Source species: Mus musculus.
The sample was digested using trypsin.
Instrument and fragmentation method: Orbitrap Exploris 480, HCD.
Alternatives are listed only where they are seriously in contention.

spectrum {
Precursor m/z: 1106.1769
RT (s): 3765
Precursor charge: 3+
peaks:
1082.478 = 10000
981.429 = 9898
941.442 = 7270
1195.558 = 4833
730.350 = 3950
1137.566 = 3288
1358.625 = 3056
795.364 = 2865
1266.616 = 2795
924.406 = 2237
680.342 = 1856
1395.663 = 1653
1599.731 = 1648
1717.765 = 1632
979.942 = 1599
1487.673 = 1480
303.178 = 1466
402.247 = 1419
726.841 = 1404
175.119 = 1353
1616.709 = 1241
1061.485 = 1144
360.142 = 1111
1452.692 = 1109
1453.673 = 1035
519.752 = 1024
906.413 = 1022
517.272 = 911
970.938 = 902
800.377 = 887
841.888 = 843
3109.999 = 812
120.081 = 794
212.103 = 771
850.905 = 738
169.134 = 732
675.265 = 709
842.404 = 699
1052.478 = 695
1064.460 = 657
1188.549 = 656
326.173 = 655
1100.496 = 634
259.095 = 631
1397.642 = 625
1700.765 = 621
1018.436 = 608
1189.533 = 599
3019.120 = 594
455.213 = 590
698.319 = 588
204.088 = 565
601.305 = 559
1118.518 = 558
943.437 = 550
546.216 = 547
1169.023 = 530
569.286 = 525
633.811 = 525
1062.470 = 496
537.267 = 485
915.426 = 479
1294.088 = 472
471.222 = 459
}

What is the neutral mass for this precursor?
Computed: 3315.509 Da. Method: (m/z − 1.00728) × 3.

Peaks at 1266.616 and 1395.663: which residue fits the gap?
A difference of 129.047 is observed; it matches glutamate (E), residue mass 129.043.

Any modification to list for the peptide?
Negative.

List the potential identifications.
RVSGSNEPNPVEEGFTEEYLTGEDYDVQR
Assignment confidence: fairly high, 90%
Also possible: none found

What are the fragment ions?
120.081 = b2-NH3 2+ | 175.119 = y1 | 212.103 = internal-PN | 259.095 = internal-EE | 303.178 = y2 | 326.173 = internal-PVE | 360.142 = internal-TEE | 402.247 = y3 | 455.213 = internal-PVEE | 471.222 = b9 2+ | 517.272 = y4 | 519.752 = b10 2+ | 537.267 = internal-PNPVE | 569.286 = b11 2+ | 601.305 = b6 | 633.811 = b12 2+ | 680.342 = y5 | 698.319 = b13 2+ | 726.841 = b14 2+ | 730.350 = b7 | 795.364 = y6 | 800.377 = b15 2+ | 841.888 = b16-H2O 2+ | 850.905 = b16 2+ | 906.413 = y7-H2O | 915.426 = b17 2+ | 924.406 = y7 | 941.442 = b9 | 970.938 = b18-H2O 2+ | 979.942 = b18 2+ | 981.429 = y8 | 1052.478 = b19-H2O 2+ | 1061.485 = b19 2+ | 1064.460 = y9-H2O | 1082.478 = y9 | 1100.496 = prec-NH3 3+ | 1137.566 = b11 | 1188.549 = y20 2+ | 1195.558 = y10 | 1266.616 = b12 | 1294.088 = y22 2+ | 1358.625 = y11 | 1395.663 = b13 | 1452.692 = b14 | 1487.673 = y12 | 1599.731 = b15 | 1616.709 = y13 | 1700.765 = b16 | 1717.765 = y14

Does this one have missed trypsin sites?
1 missed: after R1.

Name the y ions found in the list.
y1, y2, y3, y4, y5, y6, y7, y8, y9, y10, y11, y12, y13, y14, y20 and y22.

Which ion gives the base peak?
m/z: 1082.478 | Ion: y9 | Description: the last 9 residues (TGEDYDVQR), charge 1+

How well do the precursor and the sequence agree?
m/z calculated: 1106.1674. Resulting error: +8.6 ppm.